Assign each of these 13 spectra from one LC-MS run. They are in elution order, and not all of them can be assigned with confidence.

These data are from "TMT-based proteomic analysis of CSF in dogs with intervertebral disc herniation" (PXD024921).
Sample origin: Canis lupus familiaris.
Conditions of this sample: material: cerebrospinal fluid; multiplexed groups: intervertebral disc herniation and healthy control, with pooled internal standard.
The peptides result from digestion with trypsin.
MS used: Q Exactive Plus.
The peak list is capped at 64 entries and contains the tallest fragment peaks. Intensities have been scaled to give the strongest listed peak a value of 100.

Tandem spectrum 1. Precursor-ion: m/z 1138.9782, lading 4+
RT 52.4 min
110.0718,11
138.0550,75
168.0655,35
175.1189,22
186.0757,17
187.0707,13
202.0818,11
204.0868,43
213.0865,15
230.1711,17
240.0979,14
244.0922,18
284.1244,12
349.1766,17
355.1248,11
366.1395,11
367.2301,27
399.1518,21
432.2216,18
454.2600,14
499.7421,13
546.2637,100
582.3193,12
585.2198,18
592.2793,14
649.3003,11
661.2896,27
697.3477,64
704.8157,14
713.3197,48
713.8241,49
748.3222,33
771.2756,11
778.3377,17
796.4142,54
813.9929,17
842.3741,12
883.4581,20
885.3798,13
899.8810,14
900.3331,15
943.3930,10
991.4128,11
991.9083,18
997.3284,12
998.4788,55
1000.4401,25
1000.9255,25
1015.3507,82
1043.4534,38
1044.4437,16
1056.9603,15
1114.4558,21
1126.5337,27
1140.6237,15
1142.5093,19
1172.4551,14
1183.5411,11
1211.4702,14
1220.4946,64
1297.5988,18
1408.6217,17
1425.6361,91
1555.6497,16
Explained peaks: [(175.1189, "y1"), (432.2216, "y3"), (546.2637, "y4"), (661.2896, "y5"), (748.3222, "y6"), (885.3798, "y7"), (1043.4534, "y9"), (1142.5093, "y10"), (1425.6361, "y13"), (713.3197, "y13++"), (1114.4558, "y21++"), (367.2301, "b1"), (454.2600, "b2"), (582.3193, "b3"), (697.3477, "b4"), (349.1766, "b4++"), (796.4142, "b5"), (883.4581, "b6"), (998.4788, "b7"), (499.7421, "b7++"), (1126.5337, "b8"), (1183.5411, "b9"), (592.2793, "b9++"), (1297.5988, "b10"), (649.3003, "b10++"), (713.8241, "b11++"), (778.3377, "b12++"), (842.3741, "b13++"), (899.8810, "b14++"), (943.3930, "b15++"), (1000.4401, "b16++"), (1056.9603, "b17++"), (1211.4702, "y23-NH3++"), (1408.6217, "b11-H2O"), (704.8157, "b11-H2O++"), (991.4128, "b16-H2O++"), (991.9083, "b16-NH3++"), (187.0707, "int. GE"), (202.0818, "int. SN"), (213.0865, "int. DP"), (244.0922, "int. QD"), (284.1244, "int. PGE"), (399.1518, "int. EDPG"), (110.0718, "imm. H"), (230.1711, "whole tag")]
Match: [TMT6plex]-HSQDVSDQGNEEQDSNIPNGEGEGEEDPGEVGTHSN[Deamidated]NQER as its M+2 isotope (confidence 80%); or [TMT6plex]-HSQDVSDQGNEEQDSNIPNGEGEGEEDPGEVGTHSNN[Deamidated]QER as its M+2 isotope (confidence 5%)
Taxon: Canis lupus

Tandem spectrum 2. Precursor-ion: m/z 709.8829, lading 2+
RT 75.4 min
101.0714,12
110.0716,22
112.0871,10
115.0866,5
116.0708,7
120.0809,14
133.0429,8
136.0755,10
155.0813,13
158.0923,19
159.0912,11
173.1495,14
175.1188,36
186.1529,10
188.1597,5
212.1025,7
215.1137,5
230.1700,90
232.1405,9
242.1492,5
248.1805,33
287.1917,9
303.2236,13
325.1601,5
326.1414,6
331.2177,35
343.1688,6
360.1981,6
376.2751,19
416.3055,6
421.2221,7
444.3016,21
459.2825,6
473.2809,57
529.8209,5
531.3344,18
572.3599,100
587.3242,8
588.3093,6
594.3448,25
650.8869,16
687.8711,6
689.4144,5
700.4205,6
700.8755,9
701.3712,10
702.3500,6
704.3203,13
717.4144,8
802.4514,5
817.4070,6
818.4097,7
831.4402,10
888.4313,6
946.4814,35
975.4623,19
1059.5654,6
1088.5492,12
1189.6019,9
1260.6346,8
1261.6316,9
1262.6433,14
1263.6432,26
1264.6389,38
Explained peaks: [(175.1188, "y1"), (232.1405, "y2"), (360.1981, "y3"), (473.2809, "y4"), (588.3093, "y5"), (702.3500, "y6"), (888.4313, "y7"), (975.4623, "y8"), (1088.5492, "y9"), (331.2177, "b1"), (444.3016, "b2"), (531.3344, "b3"), (717.4144, "b4"), (946.4814, "b6"), (1059.5654, "b7"), (158.0923, "y1-NH3"), (215.1137, "y2-NH3"), (343.1688, "y3-NH3"), (303.2236, "a1"), (416.3055, "a2"), (689.4144, "a4"), (700.8755, "p-H2O++"), (701.3712, "p-NH3++"), (101.0714, "imm. Q"), (112.0871, "imm. R-NH3"), (159.0912, "imm. W"), (230.1700, "whole tag")]
Match: [TMT6plex]-TISWNN[Deamidated]LQGR (confidence 95%)
Mass error: -0.3 ppm
Share of listed intensity explained: 48%

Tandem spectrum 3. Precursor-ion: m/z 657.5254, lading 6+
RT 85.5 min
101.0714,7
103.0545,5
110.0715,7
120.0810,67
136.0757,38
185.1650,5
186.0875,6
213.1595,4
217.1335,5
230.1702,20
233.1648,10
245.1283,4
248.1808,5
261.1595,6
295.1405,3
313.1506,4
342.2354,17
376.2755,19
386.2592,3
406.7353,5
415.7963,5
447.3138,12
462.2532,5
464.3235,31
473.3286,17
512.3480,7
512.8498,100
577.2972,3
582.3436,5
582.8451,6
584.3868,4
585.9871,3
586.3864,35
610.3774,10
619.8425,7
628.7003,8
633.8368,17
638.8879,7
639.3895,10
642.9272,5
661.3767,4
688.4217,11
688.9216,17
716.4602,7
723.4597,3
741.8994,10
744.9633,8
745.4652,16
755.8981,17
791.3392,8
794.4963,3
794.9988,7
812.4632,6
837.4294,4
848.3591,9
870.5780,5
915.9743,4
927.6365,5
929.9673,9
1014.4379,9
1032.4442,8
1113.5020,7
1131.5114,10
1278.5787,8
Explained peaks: [(376.2755, "y1"), (812.4632, "y5"), (406.7353, "y5++"), (585.9871, "y11+++"), (661.3767, "y13+++"), (577.2972, "b8++"), (633.8368, "b9++"), (755.8981, "b11++"), (837.4294, "b12++"), (929.9673, "b14++"), (462.2532, "y6-NH3++"), (101.0714, "imm. Q"), (110.0715, "imm. H"), (120.0810, "imm. F"), (136.0757, "imm. Y"), (230.1702, "whole tag")]
Match: [TMT6plex]-ADTYYRPGLPFYGQVLLVDEK[TMT6plex]DQPMAHK[TMT6plex] as its M+1 isotope (confidence 85%); or other (confidence 15%)
Share of listed intensity explained: 32%

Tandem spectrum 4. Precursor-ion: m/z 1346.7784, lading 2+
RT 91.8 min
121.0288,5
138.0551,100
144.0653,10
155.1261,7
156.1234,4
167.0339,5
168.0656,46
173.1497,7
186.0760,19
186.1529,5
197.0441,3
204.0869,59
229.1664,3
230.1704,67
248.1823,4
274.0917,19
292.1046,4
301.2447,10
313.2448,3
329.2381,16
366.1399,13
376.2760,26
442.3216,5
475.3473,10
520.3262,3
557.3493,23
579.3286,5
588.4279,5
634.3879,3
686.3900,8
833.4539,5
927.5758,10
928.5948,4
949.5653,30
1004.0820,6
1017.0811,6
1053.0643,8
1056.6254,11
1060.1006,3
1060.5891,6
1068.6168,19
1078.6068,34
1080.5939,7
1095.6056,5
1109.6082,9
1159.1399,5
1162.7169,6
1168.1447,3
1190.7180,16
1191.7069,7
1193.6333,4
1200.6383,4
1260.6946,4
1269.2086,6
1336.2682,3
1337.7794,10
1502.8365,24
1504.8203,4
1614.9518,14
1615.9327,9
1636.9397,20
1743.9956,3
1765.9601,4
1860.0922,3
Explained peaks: [(376.2760, "y1"), (475.3473, "y2"), (588.4279, "y3"), (927.5758, "y6"), (1078.6068, "y7"), (1193.6333, "y8"), (1502.8365, "y11"), (1860.0922, "y12"), (1004.0820, "y13++"), (1068.6168, "y14++"), (329.2381, "b1"), (442.3216, "b2"), (557.3493, "b3"), (686.3900, "b4"), (833.4539, "b5"), (1190.7180, "b6"), (1614.9518, "b10"), (1765.9601, "b11"), (1053.0643, "b14++"), (1109.6082, "b15++"), (1159.1399, "b16++"), (1060.5891, "y7-H2O"), (1060.1006, "y14-NH3++"), (301.2447, "a1"), (1162.7169, "a6"), (1337.7794, "p-H2O++"), (230.1704, "whole tag")]
Match: [TMT6plex]-VLDEFK[TMT6plex]PLVDEPQNLVK[TMT6plex] plus a sodium ion in place of a proton (+21.982 Da), site not determined (confidence 90%)

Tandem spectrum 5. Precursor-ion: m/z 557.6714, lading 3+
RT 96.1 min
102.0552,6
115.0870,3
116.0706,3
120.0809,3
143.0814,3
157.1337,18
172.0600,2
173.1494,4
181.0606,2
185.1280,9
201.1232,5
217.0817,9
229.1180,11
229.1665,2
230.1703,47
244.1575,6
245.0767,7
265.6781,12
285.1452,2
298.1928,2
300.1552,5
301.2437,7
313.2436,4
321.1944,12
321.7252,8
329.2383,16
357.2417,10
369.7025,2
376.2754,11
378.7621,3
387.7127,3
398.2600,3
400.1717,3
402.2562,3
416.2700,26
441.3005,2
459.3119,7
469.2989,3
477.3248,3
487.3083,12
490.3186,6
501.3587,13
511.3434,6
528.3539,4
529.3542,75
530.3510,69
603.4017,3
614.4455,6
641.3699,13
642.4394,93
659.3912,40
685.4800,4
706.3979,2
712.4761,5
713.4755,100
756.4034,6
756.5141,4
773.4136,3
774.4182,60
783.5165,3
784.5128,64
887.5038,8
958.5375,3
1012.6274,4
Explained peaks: [(376.2754, "y1"), (459.3119, "y2"), (530.3510, "y3"), (265.6781, "y3++"), (659.3912, "y4"), (774.4182, "y5"), (387.7127, "y5++"), (887.5038, "y6"), (958.5375, "y7"), (329.2383, "b1"), (416.2700, "b2"), (529.3542, "b3"), (642.4394, "b4"), (713.4755, "b5"), (784.5128, "b6"), (1012.6274, "b8"), (441.3005, "y2-H2O"), (321.1944, "y4-H2O++"), (756.4034, "y5-H2O"), (398.2600, "b2-H2O"), (511.3434, "b3-H2O"), (301.2437, "a1"), (501.3587, "a3"), (614.4455, "a4"), (685.4800, "a5"), (756.5141, "a6"), (115.0870, "int. AA-CO"), (143.0814, "int. AA"), (157.1337, "int. LA-CO"), (185.1280, "int. LA"), (201.1232, "int. SL"), (217.0817, "int. DE-CO"), (229.1180, "int. ID"), (245.0767, "int. DE"), (300.1552, "int. AID"), (102.0552, "imm. E"), (230.1703, "whole tag")]
Match: [TMT6plex]-VSLLAAIDEAT[Dehydrated]K[TMT6plex] (confidence 90%)
Mass error: -5.8 ppm
Share of listed intensity explained: 87%
Taxon: Canis lupus

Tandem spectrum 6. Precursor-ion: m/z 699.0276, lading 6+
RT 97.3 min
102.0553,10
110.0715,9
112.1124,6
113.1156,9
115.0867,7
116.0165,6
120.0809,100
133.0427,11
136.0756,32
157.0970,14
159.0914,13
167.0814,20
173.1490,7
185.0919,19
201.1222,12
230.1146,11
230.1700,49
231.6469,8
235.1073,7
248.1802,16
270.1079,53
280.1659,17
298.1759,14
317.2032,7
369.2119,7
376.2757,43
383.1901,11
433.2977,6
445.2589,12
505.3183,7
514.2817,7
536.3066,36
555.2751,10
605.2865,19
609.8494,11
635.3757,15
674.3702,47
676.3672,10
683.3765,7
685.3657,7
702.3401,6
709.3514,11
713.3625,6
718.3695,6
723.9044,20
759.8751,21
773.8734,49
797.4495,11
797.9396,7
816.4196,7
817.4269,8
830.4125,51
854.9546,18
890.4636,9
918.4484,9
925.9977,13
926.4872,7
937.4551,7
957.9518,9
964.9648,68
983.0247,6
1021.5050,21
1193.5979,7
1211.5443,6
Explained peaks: [(376.2757, "y1"), (536.3066, "y2"), (635.3757, "y3"), (609.8494, "y6++"), (674.3702, "y7++"), (723.9044, "y8++"), (854.9546, "y10++"), (890.4636, "y11++"), (925.9977, "y12++"), (317.2032, "b1"), (445.2589, "b2"), (605.2865, "b3"), (718.3695, "b4"), (918.4484, "b6"), (709.3514, "b10++"), (773.8734, "b11++"), (830.4125, "b12++"), (964.9648, "b15++"), (1021.5050, "b16++"), (157.0970, "int. PS-CO"), (167.0814, "int. PS-H2O"), (185.0919, "int. PS"), (201.1222, "int. SL"), (270.1079, "int. PGD"), (280.1659, "int. LPS-H2O"), (298.1759, "int. LPS"), (369.2119, "int. PSLA"), (383.1901, "int. LPGD"), (555.2751, "int. PSLAAD"), (713.3625, "int. ED[Dehydrated]K[TMT6plex]E"), (102.0553, "imm. E"), (120.0809, "imm. F"), (133.0427, "imm. C(cam)"), (230.1700, "whole tag")]
Match: [TMT6plex]-SQC[Carbamidomethyl]LAEVERDELPGDLPSLAADFVED[Dehydrated]K[TMT6plex]EVC[Carbamidomethyl]K[TMT6plex] (confidence 60%); or [TMT6plex]-SQC[Carbamidomethyl]LAEVERDELPGDLPSLAADFVEDK[TMT6plex]E[Dehydrated]VC[Carbamidomethyl]K[TMT6plex] (confidence 25%); or other (confidence 15%)
These differ only in where the modification sits.
Taxon: Canis lupus

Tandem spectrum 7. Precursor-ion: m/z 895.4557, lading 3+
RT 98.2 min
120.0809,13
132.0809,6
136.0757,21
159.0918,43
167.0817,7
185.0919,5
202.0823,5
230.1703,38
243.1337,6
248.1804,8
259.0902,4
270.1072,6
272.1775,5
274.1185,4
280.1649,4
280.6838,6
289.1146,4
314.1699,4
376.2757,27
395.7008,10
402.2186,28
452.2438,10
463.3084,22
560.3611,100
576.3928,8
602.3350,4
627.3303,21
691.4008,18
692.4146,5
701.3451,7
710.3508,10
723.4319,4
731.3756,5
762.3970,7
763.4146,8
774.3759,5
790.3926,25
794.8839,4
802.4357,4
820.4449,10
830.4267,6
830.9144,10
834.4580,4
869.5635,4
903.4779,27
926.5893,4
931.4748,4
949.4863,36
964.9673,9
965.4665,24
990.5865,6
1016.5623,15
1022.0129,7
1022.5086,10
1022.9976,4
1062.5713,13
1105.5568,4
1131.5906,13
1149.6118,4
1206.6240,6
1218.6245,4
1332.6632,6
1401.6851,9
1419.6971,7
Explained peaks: [(376.2757, "y1"), (463.3084, "y2"), (560.3611, "y3"), (280.6838, "y3++"), (691.4008, "y4"), (820.4449, "y5"), (949.4863, "y6"), (1062.5713, "y7"), (402.2186, "b2"), (627.3303, "b4"), (790.3926, "b5"), (903.4779, "b6"), (1016.5623, "b7"), (1131.5906, "b8"), (1218.6245, "b9"), (1332.6632, "b10"), (1419.6971, "b11"), (802.4357, "y5-H2O"), (931.4748, "y6-H2O"), (1401.6851, "b11-H2O"), (762.3970, "a5"), (167.0817, "int. PS-H2O"), (185.0919, "int. PS"), (202.0823, "int. SN"), (243.1337, "int. IE"), (259.0902, "int. EE"), (289.1146, "int. SNS"), (136.0757, "imm. Y"), (159.0918, "imm. W"), (230.1703, "whole tag")]
Match: [TMT6plex]-GDPQYLLDSNSW[Oxidation]IEEMPSK[TMT6plex] as its M+1 isotope (confidence 90%)
Share of listed intensity explained: 70%

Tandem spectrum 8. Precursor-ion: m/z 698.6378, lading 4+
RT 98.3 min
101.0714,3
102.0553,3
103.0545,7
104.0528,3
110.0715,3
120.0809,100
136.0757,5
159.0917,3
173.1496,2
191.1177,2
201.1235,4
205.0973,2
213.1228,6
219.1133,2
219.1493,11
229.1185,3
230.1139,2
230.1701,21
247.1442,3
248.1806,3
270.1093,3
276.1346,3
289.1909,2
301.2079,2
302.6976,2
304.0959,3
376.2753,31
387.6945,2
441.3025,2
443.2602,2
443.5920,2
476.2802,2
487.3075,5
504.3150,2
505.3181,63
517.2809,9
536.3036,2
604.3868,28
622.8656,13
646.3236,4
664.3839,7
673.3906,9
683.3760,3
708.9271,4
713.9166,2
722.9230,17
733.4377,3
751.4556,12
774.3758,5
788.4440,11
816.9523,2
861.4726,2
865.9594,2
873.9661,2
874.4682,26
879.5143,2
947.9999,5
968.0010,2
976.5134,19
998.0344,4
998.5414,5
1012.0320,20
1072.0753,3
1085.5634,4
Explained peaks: [(376.2753, "y1"), (505.3181, "y2"), (604.3868, "y3"), (302.6976, "y3++"), (751.4556, "y4"), (879.5143, "y6"), (301.2079, "b1"), (517.2809, "b3"), (646.3236, "b4"), (774.3758, "b5"), (622.8656, "b7++"), (673.3906, "b8++"), (722.9230, "b9++"), (487.3075, "y2-H2O"), (733.4377, "y4-H2O"), (664.3839, "b8-H2O++"), (713.9166, "b9-H2O++"), (191.1177, "int. AF-CO"), (201.1235, "int. TV"), (205.0973, "int. FG"), (219.1133, "int. AF"), (219.1493, "int. FV-CO"), (229.1185, "int. VE"), (247.1442, "int. FV"), (276.1346, "int. FGA"), (101.0714, "imm. Q"), (102.0553, "imm. E"), (104.0528, "imm. M"), (120.0809, "imm. F"), (230.1701, "whole tag")]
Match: [TMT6plex]-ATDEQLK[TMT6plex]TVM[Oxidation]GDFGAFVEK[TMT6plex] as its M+2 isotope (confidence 90%)
Share of listed intensity explained: 69%
Taxon: Canis lupus

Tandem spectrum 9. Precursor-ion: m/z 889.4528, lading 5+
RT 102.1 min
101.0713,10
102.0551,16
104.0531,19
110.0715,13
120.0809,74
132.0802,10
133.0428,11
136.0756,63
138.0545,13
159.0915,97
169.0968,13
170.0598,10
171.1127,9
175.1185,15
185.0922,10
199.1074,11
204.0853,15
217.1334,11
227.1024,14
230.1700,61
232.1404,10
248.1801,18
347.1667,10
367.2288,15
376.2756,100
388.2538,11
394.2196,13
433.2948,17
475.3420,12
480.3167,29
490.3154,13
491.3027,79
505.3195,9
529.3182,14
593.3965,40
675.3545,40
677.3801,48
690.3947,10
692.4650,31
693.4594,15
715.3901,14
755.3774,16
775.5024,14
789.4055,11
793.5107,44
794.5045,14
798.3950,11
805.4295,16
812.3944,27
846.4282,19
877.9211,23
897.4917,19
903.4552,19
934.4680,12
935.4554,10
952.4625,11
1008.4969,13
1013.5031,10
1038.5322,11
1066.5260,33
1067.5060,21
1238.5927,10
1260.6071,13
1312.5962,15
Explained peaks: [(376.2756, "y1"), (491.3027, "y2"), (677.3801, "y3"), (805.4295, "y4"), (367.2288, "b1"), (480.3167, "b2"), (593.3965, "b3"), (692.4650, "b4"), (793.5107, "b5"), (755.3774, "b12++"), (812.3944, "b13++"), (877.9211, "b14++"), (394.2196, "y4-H2O++"), (1260.6071, "y8-H2O"), (775.5024, "b5-H2O"), (388.2538, "b5-H2O++"), (171.1127, "int. IG"), (185.0922, "int. PS"), (199.1074, "int. TP"), (101.0713, "imm. Q"), (102.0551, "imm. E"), (104.0531, "imm. M"), (110.0715, "imm. H"), (133.0428, "imm. C(cam)"), (136.0756, "imm. Y"), (159.0915, "imm. W"), (230.1700, "whole tag")]
Match: [TMT6plex]-HLIVTPSGC[Carbamidomethyl]GEQ[Deamidated]NMIGMTPTVIALHYLDQTEQWDK[TMT6plex] as its M+1 isotope (confidence 65%); or [TMT6plex]-HLIVTPSGC[Carbamidomethyl]GEQN[Deamidated]MIGMTPTVIALHYLDQTEQWDK[TMT6plex] as its M+1 isotope (confidence 25%)
Taxon: Canis lupus

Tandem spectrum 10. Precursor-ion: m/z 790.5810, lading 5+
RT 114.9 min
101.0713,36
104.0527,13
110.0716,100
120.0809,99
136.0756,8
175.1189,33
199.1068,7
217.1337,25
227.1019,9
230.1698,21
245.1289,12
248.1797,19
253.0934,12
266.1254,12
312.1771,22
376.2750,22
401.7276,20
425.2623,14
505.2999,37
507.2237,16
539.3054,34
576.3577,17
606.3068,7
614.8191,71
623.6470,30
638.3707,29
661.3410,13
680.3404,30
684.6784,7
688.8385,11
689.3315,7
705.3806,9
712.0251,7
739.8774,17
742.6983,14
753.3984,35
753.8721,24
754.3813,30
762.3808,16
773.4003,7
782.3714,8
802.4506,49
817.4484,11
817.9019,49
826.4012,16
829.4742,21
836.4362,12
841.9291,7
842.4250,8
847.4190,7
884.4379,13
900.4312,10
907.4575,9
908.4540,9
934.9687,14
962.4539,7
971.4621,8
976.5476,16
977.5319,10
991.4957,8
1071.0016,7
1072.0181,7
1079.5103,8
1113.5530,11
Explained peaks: [(175.1189, "y1"), (312.1771, "y2"), (425.2623, "y3"), (539.3054, "y4"), (638.3707, "y5"), (753.3984, "y6"), (900.4312, "y7"), (971.4621, "y8"), (782.3714, "y13++"), (505.2999, "b2"), (829.4742, "b5"), (976.5476, "b6"), (614.8191, "b8++"), (680.3404, "b9++"), (753.8721, "b10++"), (817.9019, "b11++"), (1071.0016, "b15++"), (836.4362, "y7-CH4SO"), (606.3068, "b8-NH3++"), (217.1337, "int. PF-CO"), (245.1289, "int. PF"), (253.0934, "int. HD"), (266.1254, "int. HQ"), (507.2237, "int. PFFD"), (101.0713, "imm. Q"), (104.0527, "imm. M"), (110.0716, "imm. H"), (120.0809, "imm. F"), (230.1698, "whole tag")]
Match: [TMT6plex]-FQPLNFHDMFQPFFDMIHQAQQAM[Oxidation]DVNLHR as its M+1 isotope (confidence 85%); or [TMT6plex]-FQPLNFHDMFQPFFDM[Oxidation]IHQAQQAMDVNLHR as its M+1 isotope (confidence 10%)
These differ only in where the modification sits.
Share of listed intensity explained: 64%
Taxon: Canis lupus

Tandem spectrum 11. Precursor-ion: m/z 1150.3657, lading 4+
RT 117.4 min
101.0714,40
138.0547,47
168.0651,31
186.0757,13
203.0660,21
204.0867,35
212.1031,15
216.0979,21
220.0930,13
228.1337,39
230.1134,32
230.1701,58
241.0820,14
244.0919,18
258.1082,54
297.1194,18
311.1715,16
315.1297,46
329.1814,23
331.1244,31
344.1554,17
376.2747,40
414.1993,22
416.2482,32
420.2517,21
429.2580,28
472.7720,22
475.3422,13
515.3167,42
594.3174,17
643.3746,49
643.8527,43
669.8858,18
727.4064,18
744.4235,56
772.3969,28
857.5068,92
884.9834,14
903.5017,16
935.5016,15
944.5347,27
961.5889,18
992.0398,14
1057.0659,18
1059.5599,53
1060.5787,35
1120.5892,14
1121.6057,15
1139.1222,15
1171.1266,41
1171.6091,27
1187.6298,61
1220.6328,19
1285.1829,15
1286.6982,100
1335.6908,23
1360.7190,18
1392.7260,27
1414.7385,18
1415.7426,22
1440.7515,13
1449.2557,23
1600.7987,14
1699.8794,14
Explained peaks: [(376.2747, "y1"), (475.3422, "y2"), (669.8858, "y7++"), (727.4064, "y8++"), (884.9834, "y11++"), (935.5016, "y12++"), (992.0398, "y13++"), (1120.5892, "y15++"), (1171.1266, "y16++"), (416.2482, "b1"), (515.3167, "b2"), (643.3746, "b3"), (744.4235, "b4"), (857.5068, "b5"), (944.5347, "b6"), (1059.5599, "b7"), (1187.6298, "b8"), (1286.6982, "b9"), (1414.7385, "b10"), (1600.7987, "b12"), (1699.8794, "b13"), (903.5017, "y12-CH4SO++"), (1139.1222, "y16-CH4SO++"), (203.0660, "int. SD"), (212.1031, "int. QT-H2O"), (216.0979, "int. NT"), (228.1337, "int. VQ"), (230.1134, "int. QT"), (244.0919, "int. DQ"), (258.1082, "int. QE"), (297.1194, "int. QEG-H2O"), (311.1715, "int. VQT-H2O"), (315.1297, "int. QEG"), (329.1814, "int. VQT"), (331.1244, "int. SDQ"), (344.1554, "int. NTQ"), (414.1993, "int. VQEG"), (101.0714, "imm. Q"), (230.1701, "whole tag"), (1415.7426, "b10 iso1")]
Match: [TMT6plex]-WVQTLSDQVQEGVLNTQVTQELTALMDETM[Oxidation]K[TMT6plex]EVK[TMT6plex] as its M+3 isotope (confidence 65%); or [TMT6plex]-WVQTLSDQVQEGVLNTQVTQELTALM[Oxidation]DETMK[TMT6plex]EVK[TMT6plex] as its M+3 isotope (confidence 10%); or [TMT6plex]-WVQTLSDQVQEGVLN[Deamidated]TQVTQELTALMDETM[Oxidation]K[TMT6plex]EVK[TMT6plex] as its M+2 isotope (confidence 10%); or [TMT6plex]-WVQTLSDQVQEGVLNTQ[Deamidated]VTQELTALMDETM[Oxidation]K[TMT6plex]EVK[TMT6plex] as its M+2 isotope (confidence 5%)

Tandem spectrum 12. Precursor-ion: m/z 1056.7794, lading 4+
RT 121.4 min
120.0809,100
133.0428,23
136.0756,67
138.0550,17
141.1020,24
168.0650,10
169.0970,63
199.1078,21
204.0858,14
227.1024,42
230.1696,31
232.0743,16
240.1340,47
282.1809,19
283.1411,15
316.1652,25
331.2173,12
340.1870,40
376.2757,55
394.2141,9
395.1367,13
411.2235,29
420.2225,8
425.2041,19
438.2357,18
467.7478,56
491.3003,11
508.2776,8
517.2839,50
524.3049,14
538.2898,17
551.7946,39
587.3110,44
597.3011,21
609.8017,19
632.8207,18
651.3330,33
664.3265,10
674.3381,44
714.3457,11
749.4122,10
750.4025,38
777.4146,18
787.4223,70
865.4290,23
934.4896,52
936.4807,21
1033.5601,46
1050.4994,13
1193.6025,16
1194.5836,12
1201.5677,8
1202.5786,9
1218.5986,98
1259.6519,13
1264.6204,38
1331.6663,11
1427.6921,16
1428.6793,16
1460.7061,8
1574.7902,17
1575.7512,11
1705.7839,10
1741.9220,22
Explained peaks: [(376.2757, "y1"), (491.3003, "y2"), (651.3330, "y3"), (750.4025, "y4"), (865.4290, "y5"), (1050.4994, "y7"), (1218.5986, "y9"), (609.8017, "y9++"), (1259.6519, "y22++"), (331.2173, "b1"), (674.3381, "b4"), (787.4223, "b5"), (934.4896, "b6"), (1033.5601, "b7"), (1193.6025, "b8"), (1264.6204, "b9"), (1427.6921, "b10"), (1705.7839, "b12"), (1201.5677, "y9-NH3"), (141.1020, "int. PA-CO"), (169.0970, "int. PA"), (199.1078, "int. PT"), (227.1024, "int. PE"), (232.0743, "int. C[Carbamidomethyl]A"), (240.1340, "int. PAA"), (282.1809, "int. LPA"), (283.1411, "int. PAN"), (340.1870, "int. PEL"), (395.1367, "int. C[Carbamidomethyl]AY"), (411.2235, "int. ELPA"), (425.2041, "int. PTPE"), (438.2357, "int. PAAPT"), (508.2776, "int. PELPA"), (524.3049, "int. PAIEL"), (538.2898, "int. PTPEL"), (120.0809, "imm. F"), (133.0428, "imm. C(cam)"), (136.0756, "imm. Y"), (230.1696, "whole tag"), (1202.5786, "y9-NH3 iso1")]
Match: [TMT6plex]-TPMDIFVC[Carbamidomethyl]AYFMPAAPTPELPAIELPANADVC[Carbamidomethyl]DK[TMT6plex] as its M+1 isotope (confidence 99%)
Share of listed intensity explained: 72%
Taxon: Canis lupus

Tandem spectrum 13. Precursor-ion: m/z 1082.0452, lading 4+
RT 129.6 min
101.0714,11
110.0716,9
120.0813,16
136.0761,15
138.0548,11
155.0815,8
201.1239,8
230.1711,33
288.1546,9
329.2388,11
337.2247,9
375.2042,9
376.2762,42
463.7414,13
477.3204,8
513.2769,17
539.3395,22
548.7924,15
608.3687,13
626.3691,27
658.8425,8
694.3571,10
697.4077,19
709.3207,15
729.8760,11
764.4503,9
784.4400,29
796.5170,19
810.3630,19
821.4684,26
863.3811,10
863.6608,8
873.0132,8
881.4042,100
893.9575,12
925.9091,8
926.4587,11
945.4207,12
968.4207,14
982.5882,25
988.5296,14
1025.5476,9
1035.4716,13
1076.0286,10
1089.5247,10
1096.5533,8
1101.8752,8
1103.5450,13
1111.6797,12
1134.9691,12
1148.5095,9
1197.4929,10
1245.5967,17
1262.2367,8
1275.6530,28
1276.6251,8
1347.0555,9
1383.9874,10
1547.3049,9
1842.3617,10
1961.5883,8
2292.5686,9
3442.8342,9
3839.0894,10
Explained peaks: [(376.2762, "y1"), (539.3395, "y2"), (626.3691, "y3"), (697.4077, "y4"), (784.4400, "y5"), (988.5296, "y7"), (1103.5450, "y8"), (1275.6530, "y10"), (1076.0286, "y18++"), (709.3207, "b4"), (810.3630, "b5"), (881.4042, "b6"), (1035.4716, "b8"), (1245.5967, "b10"), (608.3687, "y3-H2O"), (863.3811, "b6-H2O"), (155.0815, "int. PG"), (201.1239, "int. IS"), (288.1546, "int. ISS"), (375.2042, "int. VQF"), (101.0714, "imm. Q"), (120.0813, "imm. F"), (136.0761, "imm. Y"), (230.1711, "whole tag")]
Match: [TMT6plex]-FC[Carbamidomethyl]GDTAPGPISSEGNELLVQFVSDLSVTADGFSASYK[TMT6plex] as its M+1 isotope (confidence 85%); or other (confidence 15%)
Share of listed intensity explained: 53%
Taxon: Canis lupus